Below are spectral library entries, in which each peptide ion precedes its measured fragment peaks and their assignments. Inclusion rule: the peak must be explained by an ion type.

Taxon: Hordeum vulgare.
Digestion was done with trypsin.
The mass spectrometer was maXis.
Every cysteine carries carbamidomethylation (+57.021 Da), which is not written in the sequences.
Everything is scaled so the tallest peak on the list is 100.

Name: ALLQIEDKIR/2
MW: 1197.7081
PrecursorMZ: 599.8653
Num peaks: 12
288.205 22 y2
298.212 39 b3
387.231 21 y6++
409.242 19 b4-NH3
416.298 86 y3
426.273 32 b4
531.327 58 y4
660.370 93 y5
773.455 100 y6
884.491 22 y7-NH3
901.518 64 y7
1014.603 21 y8
Estimated probability: 99%

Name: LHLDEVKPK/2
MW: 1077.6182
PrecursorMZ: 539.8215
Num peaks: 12
251.153 65 b2
358.165 100 internal LDE
364.241 81 b3
372.263 38 y3
457.230 45 internal LDEV
479.263 19 b4
582.371 20 y5-H2O
600.384 15 y5
608.306 30 b5
707.376 16 b6
715.406 47 y6
828.486 85 y7
Estimated probability: 95%